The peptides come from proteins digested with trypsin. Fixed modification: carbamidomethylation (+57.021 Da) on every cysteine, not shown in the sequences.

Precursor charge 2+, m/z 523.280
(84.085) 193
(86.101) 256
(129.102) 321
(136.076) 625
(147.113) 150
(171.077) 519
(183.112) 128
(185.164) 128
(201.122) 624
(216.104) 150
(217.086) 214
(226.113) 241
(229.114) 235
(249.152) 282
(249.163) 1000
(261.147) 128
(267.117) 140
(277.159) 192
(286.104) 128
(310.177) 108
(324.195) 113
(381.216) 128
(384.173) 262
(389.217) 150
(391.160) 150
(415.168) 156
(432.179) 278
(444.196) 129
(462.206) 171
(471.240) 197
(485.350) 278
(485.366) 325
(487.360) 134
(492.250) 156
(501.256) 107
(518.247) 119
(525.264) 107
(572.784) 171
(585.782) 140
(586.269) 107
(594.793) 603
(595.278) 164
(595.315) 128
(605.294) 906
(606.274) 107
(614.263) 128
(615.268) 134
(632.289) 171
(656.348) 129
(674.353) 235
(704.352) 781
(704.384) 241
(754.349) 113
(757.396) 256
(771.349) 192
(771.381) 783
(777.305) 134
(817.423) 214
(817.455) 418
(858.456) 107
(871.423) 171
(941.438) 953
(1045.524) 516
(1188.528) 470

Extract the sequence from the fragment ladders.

Precursor: m/z 523.280; charge: 2+; neutral mass: 1044.545 Da.

Starting from water plus a proton (19.018), the y series reads from the C-terminus:
y1 147.113: +128.095 = K
y3 389.217: +242.104 = possibly N + Q
y4 518.247: +129.030 = E
y5 605.294: +87.047 = S
y6 704.352: +99.058 = V
y7 817.455: +113.103 = L/I
MH+ exceeds the last y ion by 228.10, corresponding to possibly D + L/I, or E + V, or M + P, or N + N

With a proton (1.007) as the starting point, the b ladder from the N-terminus reads:
b2 229.114: +228.107 = possibly D + L/I, or E + V, or M + P
b? 771.381: +542.267 = unidentified residues
Gap from the last b ion to MH+ - H2O: 256.16 = possibly K + Q

Between the cleavages of b 771.381 and y 389.217, by the precursor mass: 114.04 = N
Between the cleavages of b 771.381 and y 147.113, by the precursor mass: 128.07 = Q

The steps fix (228.107 Da)LVSENQK, where a mass stands for residues that they leave open. Mass does not tell L from I, so L stands for either.

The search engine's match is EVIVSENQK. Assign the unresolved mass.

Gap 228.107 -> EV (228.111)
The whole peptide comes to 1044.545 Da, against 1044.545 measured.

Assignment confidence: secure, 99%
Assigned peaks:
y1-H2O 129.102
y1 147.113
a2 201.122
b2 229.114
b3-H2O 324.195
y3 389.217
y4 518.247
y5 605.294
y6 704.352
b7-NH3 754.349
b7 771.381
y7 817.455